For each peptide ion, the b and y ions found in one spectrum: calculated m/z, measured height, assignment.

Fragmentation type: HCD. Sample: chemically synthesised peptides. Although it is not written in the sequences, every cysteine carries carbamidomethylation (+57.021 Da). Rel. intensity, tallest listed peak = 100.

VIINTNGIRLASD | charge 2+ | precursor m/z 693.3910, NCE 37
1286.706   4 "y12",
1173.622   80 "y11",
1060.538   99 "y10",
946.495   52 "y9",
845.448   40 "y8",
731.405   35 "y7",
712.399   2 "b7",
674.383   9 "y6",
561.299   22 "y5",
326.244   6 "b3",
221.077   20 "y2",
213.160   100 "b2",
134.045   7 "y1"

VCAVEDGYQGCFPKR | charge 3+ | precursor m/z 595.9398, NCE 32
1356.600   12 "y11",
1227.557   16 "y10",
1112.531   13 "y9",
1055.509   7 "y8",
892.446   33 "y7",
843.872   27 "y14²⁺",
764.387   100 "y6",
763.856   68 "y13²⁺",
728.338   45 "y12²⁺",
707.366   21 "y5",
678.804   40 "y11²⁺",
614.282   30 "y10²⁺",
556.769   31 "y9²⁺",
528.258   6 "y8²⁺",
446.727   8 "y7²⁺",
430.212   7 "b4",
400.267   39 "y3",
382.697   5 "y6²⁺",
331.143   57 "b3",
303.214   4 "y2",
260.106   59 "b2",
175.119   56 "y1"

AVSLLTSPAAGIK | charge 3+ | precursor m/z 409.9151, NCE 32
857.509   45 "y9",
840.483   6 "b9",
744.425   59 "y8",
643.377   26 "y7",
556.345   100 "y6",
459.293   37 "y5",
388.255   54 "y4",
317.218   29 "y3",
278.676   24 "y6²⁺",
260.197   5 "y2",
258.145   16 "b3",
171.113   91 "b2",
159.113   6 "y3²⁺",
147.113   41 "y1"

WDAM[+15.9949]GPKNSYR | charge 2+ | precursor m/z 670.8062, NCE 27
1039.499   5 "y9",
821.426   35 "y7",
764.405   12 "y6",
577.767   19 "y10²⁺",
539.257   8 "y4",
520.253   100 "y9²⁺",
484.735   8 "y8²⁺",
373.151   7 "b3",
338.182   4 "y2",
302.114   6 "b2",
175.119   17 "y1"